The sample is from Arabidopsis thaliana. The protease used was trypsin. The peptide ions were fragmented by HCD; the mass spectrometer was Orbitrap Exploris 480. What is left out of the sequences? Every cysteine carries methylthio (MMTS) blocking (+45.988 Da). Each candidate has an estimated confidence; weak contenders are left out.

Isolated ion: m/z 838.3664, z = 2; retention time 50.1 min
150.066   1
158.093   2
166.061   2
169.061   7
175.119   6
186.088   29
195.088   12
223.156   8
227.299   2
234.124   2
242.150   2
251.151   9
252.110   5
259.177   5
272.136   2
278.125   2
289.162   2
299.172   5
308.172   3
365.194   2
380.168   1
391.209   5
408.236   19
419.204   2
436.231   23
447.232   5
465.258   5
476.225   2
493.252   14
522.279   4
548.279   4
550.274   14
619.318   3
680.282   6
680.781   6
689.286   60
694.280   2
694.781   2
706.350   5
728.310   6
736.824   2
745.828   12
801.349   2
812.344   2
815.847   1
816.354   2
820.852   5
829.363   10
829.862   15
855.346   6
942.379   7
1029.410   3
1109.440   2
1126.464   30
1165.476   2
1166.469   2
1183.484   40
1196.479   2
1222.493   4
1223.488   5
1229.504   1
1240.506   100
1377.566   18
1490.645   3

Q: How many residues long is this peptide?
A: 17 residues.

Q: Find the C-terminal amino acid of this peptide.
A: Arginine (R)

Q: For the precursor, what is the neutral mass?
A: 1674.718 Da, which is the difference m/z − 1.00728 multiplied by 2.

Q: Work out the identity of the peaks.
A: 175.119 y1 +R | 289.162 y2 +N | 447.232 y4 +GT | 548.279 y5 +T | 619.318 y6 +A | 706.350 y7 +S | 855.346 y8 +C | 942.379 y9 +S | 1029.410 y10 +S | 1126.464 y11 +P | 1183.484 y12 +G | 1240.506 y13 +G | 1377.566 y14 +H | 689.286 y14++ | 1490.645 y15 +L | 745.828 y15++ | 186.088 b2 +GQ | 299.172 b3 +L | 436.231 b4 +H | 493.252 b5 +G | 550.274 b6 +G | 1229.504 b13 | 272.136 y2-NH3 | 1109.440 y11-NH3 | 1165.476 y12-H2O | 1222.493 y13-H2O | 1223.488 y13-NH3 | 680.282 y14-H2O++ | 736.824 y15-H2O++ | 801.349 y16-NH3++ | 169.061 b2-NH3 | 419.204 b4-NH3 | 476.225 b5-NH3 | 158.093 a2 | 408.236 a4 | 465.258 a5 | 522.279 a6 | 829.363 parent-H2O++ | 829.862 parent-NH3++ | 195.088 internal HG | 223.156 internal LH-CO | 242.150 internal QL | 251.151 internal LH | 252.110 internal HGG | 308.172 internal LHG | 365.194 internal LHGG | 680.781 y14-H2O++ 13C | 1166.469 y12-H2O 13C

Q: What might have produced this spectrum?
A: GQLHGGPSSCSATGTNR, confident

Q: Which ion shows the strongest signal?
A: That's y13 at m/z 1240.506, in other words the last 13 residues (GGPSSCSATGTNR), charge 1+.

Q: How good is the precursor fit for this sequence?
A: Compared with the calculated m/z (838.3674), the error amounts to -1.2 ppm.